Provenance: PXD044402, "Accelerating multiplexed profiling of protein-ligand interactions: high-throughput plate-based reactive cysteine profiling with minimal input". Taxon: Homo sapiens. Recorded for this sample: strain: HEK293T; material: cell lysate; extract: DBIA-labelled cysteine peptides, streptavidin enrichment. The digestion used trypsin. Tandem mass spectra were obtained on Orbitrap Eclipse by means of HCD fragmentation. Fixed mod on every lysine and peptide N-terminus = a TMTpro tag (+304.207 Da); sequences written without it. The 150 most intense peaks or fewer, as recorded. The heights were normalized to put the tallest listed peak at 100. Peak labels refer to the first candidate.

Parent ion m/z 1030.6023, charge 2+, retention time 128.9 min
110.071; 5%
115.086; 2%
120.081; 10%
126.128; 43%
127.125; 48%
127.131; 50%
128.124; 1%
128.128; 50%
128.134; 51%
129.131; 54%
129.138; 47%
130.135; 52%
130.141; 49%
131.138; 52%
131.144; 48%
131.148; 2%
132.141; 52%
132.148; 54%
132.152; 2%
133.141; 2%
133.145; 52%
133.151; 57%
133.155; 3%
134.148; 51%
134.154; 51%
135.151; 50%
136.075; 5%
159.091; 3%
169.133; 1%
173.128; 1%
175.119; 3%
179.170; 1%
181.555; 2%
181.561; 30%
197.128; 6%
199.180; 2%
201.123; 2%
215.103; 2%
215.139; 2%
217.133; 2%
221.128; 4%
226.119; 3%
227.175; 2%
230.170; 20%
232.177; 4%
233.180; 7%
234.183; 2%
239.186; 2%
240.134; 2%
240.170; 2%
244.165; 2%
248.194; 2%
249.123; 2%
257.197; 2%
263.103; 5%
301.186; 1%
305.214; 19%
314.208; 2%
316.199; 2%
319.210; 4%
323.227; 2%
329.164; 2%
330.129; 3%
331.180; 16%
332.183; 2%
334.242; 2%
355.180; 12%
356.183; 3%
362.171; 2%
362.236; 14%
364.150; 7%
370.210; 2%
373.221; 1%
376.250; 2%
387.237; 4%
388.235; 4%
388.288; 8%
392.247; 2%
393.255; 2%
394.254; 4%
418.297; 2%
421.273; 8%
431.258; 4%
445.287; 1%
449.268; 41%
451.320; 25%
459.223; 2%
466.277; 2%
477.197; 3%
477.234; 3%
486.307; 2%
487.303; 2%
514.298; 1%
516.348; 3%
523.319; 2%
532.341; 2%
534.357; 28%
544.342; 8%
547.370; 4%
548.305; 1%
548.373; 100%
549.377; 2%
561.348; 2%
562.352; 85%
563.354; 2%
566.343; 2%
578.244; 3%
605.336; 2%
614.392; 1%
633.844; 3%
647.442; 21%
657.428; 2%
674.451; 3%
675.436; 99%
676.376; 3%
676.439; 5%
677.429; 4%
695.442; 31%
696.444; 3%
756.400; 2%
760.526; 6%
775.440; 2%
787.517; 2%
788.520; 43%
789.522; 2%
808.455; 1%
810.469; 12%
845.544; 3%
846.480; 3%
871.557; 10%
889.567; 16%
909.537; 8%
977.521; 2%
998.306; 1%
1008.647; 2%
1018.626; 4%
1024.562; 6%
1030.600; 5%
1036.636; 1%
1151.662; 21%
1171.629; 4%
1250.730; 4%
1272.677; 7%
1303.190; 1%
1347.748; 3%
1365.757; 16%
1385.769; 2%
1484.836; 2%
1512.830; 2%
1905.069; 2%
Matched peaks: 451.32: y1, 548.37: y2, 695.44: y3, 810.47: y4, 909.54: y5, 1024.56: y6, 1171.63: y7, 1272.68: y8, 1385.77: y9, 362.24: b1, 449.27: b2, 562.35: b3, 675.44: b4, 788.52: b5, 889.57: b6, 1036.64: b7, 1151.66: b8, 1250.73: b9, 1365.76: b10, 1512.83: b11, 677.43: y3-H2O, 431.26: b2-H2O, 544.34: b3-H2O, 657.43: b4-H2O, 871.56: b6-H2O, 1018.63: b7-H2O, 1347.75: b10-H2O, 334.24: a1, 421.27: a2, 534.36: a3, 647.44: a4, 760.53: a5, 1008.65: a7, 1484.84: a11, 1030.60: precursor^2, 173.13: internal-SL-CO, 197.13: internal-IT-H2O, 199.18: internal-LI-CO, 201.12: internal-SL, 215.10: internal-DV, 215.14: internal-IT, 221.13: internal-TF-CO, 227.18: internal-LI, 249.12: internal-TF, 263.10: internal-FD, 314.21: internal-SLI, 330.13: internal-DVD, 362.17: internal-FDV, 364.15: internal-TFD, 459.22: internal-VDFP, 477.20: internal-FDVD, 477.23: internal-ITFD, 120.08: imm F, 305.21: intact tag, 126.13: reporter ion, 127.13: reporter ion, 127.13: reporter ion, 128.12: reporter ion, 128.13: reporter ion, 128.13: reporter ion, 129.13: reporter ion, 129.14: reporter ion, 130.14: reporter ion, 130.14: reporter ion, 131.14: reporter ion, 131.14: reporter ion, 131.15: reporter ion, 132.14: reporter ion, 132.15: reporter ion, 132.15: reporter ion, 133.14: reporter ion, 133.15: reporter ion, 133.15: reporter ion, 133.16: reporter ion, 134.15: reporter ion, 134.15: reporter ion, 135.15: reporter ion, 549.38: y2 iso1, 563.35: b3 iso1, 676.44: b4 iso1, 696.44: y3 iso1, 789.52: b5 iso1
Interpretation: GSLIITFDVDFPK 99%
PTMs: only the fixed ones
Calculated monoisotopic mass: 2059.1851 Da
Bond coverage: 12 of 12
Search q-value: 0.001
Source protein: DnaJ homolog subfamily B member 11 (DNAJB11, Q9UBS4)
Organism: Homo sapiens
Residues whose order the peaks leave open: none